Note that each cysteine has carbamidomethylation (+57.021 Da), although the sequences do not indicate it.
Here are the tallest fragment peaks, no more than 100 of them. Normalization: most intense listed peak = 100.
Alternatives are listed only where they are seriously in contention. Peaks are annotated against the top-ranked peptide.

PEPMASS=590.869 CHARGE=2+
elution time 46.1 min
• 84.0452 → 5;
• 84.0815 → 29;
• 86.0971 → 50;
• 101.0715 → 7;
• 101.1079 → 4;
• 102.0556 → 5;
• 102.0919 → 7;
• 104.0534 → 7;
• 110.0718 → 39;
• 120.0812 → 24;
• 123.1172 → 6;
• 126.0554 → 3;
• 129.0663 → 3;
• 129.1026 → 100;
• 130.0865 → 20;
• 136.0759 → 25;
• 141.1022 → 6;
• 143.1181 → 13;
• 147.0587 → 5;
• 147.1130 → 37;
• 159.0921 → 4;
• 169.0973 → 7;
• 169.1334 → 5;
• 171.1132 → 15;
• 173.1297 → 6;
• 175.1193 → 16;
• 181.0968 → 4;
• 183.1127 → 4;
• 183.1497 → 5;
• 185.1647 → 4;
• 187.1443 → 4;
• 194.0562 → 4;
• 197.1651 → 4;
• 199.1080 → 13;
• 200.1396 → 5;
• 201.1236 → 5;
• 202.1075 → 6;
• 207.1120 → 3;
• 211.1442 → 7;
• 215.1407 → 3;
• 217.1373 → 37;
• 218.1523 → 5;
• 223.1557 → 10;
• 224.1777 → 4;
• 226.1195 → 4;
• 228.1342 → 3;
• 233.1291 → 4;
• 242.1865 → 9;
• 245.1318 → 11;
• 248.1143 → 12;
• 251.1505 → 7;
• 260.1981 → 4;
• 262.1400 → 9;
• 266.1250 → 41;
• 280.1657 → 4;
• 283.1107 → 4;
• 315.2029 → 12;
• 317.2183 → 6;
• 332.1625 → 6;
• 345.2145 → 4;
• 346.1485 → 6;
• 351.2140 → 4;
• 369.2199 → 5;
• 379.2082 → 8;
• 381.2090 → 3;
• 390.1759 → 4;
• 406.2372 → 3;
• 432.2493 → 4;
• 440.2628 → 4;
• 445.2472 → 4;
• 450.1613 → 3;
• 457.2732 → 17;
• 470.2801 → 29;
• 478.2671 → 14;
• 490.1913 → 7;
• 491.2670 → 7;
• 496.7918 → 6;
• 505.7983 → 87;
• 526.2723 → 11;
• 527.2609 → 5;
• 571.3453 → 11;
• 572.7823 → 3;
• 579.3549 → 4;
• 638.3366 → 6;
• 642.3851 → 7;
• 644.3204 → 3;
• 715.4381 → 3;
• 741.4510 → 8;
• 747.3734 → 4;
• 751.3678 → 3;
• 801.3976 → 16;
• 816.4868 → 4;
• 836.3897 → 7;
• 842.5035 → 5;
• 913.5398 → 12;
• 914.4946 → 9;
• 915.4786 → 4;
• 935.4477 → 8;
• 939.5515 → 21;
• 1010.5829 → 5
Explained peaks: imm. K-NH3 (84.0815), imm. L/I (86.0971), a1 (101.1079), y1-H2O (129.1026), y1-NH3 (130.0865), y1 (147.1130), b2-H2O (224.1777), b2 (242.1865), y2 (262.1400), y9 2+ (470.2801), y5 (571.3453), PTVAPL internal (579.3549), y6 (642.3851), y7 (741.4510), y8 (842.5035), y9 (939.5515)
Top hit: KLPTVAPLVDK, firm, 99%
Mods: none | Share of listed intensity explained: 32% | Taxon: Ectocarpus siliculosus

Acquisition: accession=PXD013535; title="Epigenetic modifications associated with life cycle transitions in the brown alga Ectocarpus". The sample was sourced from Ectocarpus siliculosus. Sample conditions: strain: Ec32; material: histones from isolated nuclei; extract: acid-extracted histones, SDS-PAGE gel band, protease digest. Protease used: trypsin. MS2 spectra: HCD, acquired on Q Exactive HF-X.